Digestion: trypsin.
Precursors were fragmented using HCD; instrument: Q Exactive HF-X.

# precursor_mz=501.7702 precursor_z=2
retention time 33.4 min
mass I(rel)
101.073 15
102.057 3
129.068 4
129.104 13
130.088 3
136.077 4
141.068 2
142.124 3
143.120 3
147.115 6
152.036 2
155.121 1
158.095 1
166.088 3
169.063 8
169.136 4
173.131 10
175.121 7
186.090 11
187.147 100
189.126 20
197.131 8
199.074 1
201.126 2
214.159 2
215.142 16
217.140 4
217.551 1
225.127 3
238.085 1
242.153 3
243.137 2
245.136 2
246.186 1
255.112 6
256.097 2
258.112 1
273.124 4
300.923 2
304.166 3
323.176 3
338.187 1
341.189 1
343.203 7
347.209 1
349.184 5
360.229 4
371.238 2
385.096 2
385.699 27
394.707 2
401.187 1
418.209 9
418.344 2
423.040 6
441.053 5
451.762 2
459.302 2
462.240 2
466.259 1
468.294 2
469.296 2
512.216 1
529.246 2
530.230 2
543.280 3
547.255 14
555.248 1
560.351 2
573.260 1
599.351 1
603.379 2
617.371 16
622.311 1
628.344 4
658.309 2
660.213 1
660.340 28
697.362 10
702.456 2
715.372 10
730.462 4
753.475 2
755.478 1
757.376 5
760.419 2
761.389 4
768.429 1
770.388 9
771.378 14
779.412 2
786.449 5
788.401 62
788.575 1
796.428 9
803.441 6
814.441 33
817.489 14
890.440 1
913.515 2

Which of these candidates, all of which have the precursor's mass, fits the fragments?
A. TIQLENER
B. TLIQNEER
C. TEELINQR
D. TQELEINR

A: TIQLENER.

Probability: 99%
Matched peaks: 175.12 (y1), 304.17 (y2), 418.21 (y3), 547.26 (y4), 660.34 (y5), 788.40 (y6), 394.71 (y6++), 215.14 (b2), 343.20 (b3), 158.10 (y1-NH3), 401.19 (y3-NH3), 529.25 (y4-H2O), 530.23 (y4-NH3), 770.39 (y6-H2O), 771.38 (y6-NH3), 385.70 (y6-H2O++), 197.13 (b2-H2O), 187.15 (a2), 214.16 (int(IQ-CO)), 225.13 (int(LE-H2O)), 242.15 (int(IQ)), 243.14 (int(LE)), 101.07 (Imm-Q), 102.06 (Imm-E)
Another precursor seems to contribute: GQSIGTVNVK, 2+, precursor 501.79. Ions: 147.12 (y1), 186.09 (b2), 246.19 (y2), 273.12 (b3), 360.23 (y3), 459.30 (y4), 560.35 (y5), 617.37 (y6), 817.49 (y8)